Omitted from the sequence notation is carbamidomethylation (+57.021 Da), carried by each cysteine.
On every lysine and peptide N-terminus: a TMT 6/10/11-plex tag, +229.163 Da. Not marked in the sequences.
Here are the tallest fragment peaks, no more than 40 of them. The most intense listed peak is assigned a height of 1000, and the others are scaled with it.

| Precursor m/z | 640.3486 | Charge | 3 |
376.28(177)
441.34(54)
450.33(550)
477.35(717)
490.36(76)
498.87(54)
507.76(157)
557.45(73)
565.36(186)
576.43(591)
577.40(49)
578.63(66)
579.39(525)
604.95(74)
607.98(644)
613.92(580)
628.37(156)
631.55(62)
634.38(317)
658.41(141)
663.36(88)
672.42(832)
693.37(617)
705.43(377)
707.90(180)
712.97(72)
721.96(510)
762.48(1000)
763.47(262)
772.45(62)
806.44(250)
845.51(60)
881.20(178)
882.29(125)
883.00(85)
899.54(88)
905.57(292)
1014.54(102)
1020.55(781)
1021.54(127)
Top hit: SNFDIVDHGEVTK
Match confidence: very high, 99%
Lower-ranked matches: -
Modifications: only the fixed ones
Molecular formula: C79[13C]8H137N19[15N]2O27
Calculated monoisotopic mass: 1918.0202 Da
Mass error: +2.0 ppm
Matched intensity: 88%
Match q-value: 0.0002
From protein: POC1 centriolar protein homolog A (POC1A, Q8NBT0)
Protein positions: 300-312
Measured neutral mass: 1918.024 Da
Marked peaks:
376.28(177) y(1)+
441.34(54) y(6)-H2O++
450.33(550) y(6)++
477.35(717) y(2)+
490.36(76) none
498.87(54) y(7)-H2O++
507.76(157) y(7)++
557.45(73) y(8)++
565.36(186) none
576.43(591) y(3)+
577.40(49) y(3)+ 13C
578.63(66) none
579.39(525) b(8)++
604.95(74) y(9)-H2O++
607.98(644) b(9)++
613.92(580) y(9)++
628.37(156) none
631.55(62) none
634.38(317) parent-H2O+++
658.41(141) none
663.36(88) none
672.42(832) b(10)++
693.37(617) b(4)+
705.43(377) y(4)+
707.90(180) none
712.97(72) b(11)-H2O++
721.96(510) b(11)++
762.48(1000) y(5)+
763.47(262) y(5)+ 13C
772.45(62) b(12)++
806.44(250) b(5)+
845.51(60) none
881.20(178) none
882.29(125) none
883.00(85) none
899.54(88) y(6)+
905.57(292) b(6)+
1014.54(102) y(7)+
1020.55(781) b(7)+
1021.54(127) b(7)+ 13C

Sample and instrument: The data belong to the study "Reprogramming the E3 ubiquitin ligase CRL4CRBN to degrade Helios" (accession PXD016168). Origin (species): Homo sapiens. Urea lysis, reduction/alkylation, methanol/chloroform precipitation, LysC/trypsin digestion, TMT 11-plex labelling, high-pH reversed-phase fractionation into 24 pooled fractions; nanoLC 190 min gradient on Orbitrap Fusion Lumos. Conditions of this sample: run type: fraction series; strain: Jurkat; material: cells; health: T-cell acute lymphoblastic leukemia cell line; time: 4 hours; tmt channels: vehicle (DMSO) x3, ALV1 1 µM, ALV2 1 µM; fraction: 7. The protease used was trypsin. Spectra were recorded on Orbitrap Fusion Lumos using CID fragmentation. MS2 resolution: low (0.5 m/z tolerance).